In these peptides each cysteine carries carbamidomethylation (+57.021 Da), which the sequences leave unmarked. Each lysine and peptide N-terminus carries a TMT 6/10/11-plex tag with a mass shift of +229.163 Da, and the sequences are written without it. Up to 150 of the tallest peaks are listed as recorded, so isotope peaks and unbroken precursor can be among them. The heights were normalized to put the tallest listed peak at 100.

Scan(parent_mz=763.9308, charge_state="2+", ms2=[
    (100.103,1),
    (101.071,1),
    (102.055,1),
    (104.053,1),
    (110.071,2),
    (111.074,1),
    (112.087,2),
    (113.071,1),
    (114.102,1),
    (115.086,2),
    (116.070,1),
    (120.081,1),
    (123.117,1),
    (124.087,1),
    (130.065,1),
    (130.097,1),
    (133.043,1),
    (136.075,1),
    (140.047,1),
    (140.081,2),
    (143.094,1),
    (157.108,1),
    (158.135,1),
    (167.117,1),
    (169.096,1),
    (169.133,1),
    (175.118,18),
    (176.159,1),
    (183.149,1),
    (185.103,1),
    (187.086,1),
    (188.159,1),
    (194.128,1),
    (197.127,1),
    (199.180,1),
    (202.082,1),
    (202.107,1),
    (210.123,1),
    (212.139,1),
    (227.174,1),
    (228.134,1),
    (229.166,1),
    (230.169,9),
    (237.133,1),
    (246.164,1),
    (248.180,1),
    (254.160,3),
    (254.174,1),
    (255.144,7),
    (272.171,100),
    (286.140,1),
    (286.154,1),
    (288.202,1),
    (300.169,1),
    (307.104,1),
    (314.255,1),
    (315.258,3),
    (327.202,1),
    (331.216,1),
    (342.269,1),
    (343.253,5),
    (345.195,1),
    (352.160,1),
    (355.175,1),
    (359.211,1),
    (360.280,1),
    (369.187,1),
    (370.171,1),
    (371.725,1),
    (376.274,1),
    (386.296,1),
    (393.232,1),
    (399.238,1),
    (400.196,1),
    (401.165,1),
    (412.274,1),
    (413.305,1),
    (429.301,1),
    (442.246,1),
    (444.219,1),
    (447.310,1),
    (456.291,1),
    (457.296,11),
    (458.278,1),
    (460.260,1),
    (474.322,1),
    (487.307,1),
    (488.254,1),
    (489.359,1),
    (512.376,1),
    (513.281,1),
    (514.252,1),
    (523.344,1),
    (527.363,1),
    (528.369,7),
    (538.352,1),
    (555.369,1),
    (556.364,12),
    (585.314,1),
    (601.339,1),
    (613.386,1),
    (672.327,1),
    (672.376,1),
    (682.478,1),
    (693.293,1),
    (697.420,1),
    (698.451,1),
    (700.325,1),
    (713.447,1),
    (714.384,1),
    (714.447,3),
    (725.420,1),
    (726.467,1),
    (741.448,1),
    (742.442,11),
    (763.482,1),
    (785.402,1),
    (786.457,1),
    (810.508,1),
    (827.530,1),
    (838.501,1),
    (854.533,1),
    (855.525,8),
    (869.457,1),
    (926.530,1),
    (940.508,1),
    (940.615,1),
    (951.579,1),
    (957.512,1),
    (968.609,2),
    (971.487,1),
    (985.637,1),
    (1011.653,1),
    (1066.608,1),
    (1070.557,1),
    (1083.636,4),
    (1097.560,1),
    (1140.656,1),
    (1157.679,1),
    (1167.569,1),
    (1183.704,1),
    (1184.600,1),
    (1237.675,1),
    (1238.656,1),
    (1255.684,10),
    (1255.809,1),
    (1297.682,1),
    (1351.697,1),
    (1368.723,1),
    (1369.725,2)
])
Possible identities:
1) LNVWILDGDPR | 99%
Calculated monoisotopic mass: 1525.8456 Da; Share of listed intensity explained: 88%; From protein: Dynein light intermediate chain (NEMVEDRAFT_v1g40628, A7RRH9); Residues: 69-79; Order not fixed by the main ion series: none
Interpreted peaks: 112.087 (Imm-R-NH3), 157.108 (y1-H2O), 175.118 (y1), 199.180 (internal-IL-CO), 227.174 (internal-IL), 230.169 (intact tag), 254.160 (y2-H2O), 255.144 (y2-NH3), 272.171 (y2), 286.140 (internal-LDG), 286.154 (internal-VW), 300.169 (internal-WI), 315.258 (a1), 343.253 (b1), 369.187 (y3-H2O), 370.171 (y3-NH3), 399.238 (internal-VWI), 400.196 (internal-NVW), 401.165 (internal-LDGD), 429.301 (a2), 444.219 (y4), 457.296 (b2), 513.281 (internal-NVWI), 528.369 (a3), 538.352 (b3-H2O), 556.364 (b3), 672.327 (y6), 714.447 (a4), 725.420 (b4-NH3), 742.442 (b4), 827.530 (a5), 838.501 (b5-NH3), 855.525 (b5), 940.615 (a6), 951.579 (b6-NH3), 968.609 (b6), 971.487 (y8), 1066.608 (b7-NH3), 1070.557 (y9), 1083.636 (b7), 1140.656 (b8), 1167.569 (y10-NH3), 1184.600 (y10), 1237.675 (b9-H2O), 1238.656 (b9-NH3), 1255.684 (b9)

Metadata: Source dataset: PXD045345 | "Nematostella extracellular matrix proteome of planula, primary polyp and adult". Sample origin: Nematostella vectensis. Experimental condition: material: decellularized mesoglea (extracellular matrix). Protease used: trypsin. MS used: Q Exactive.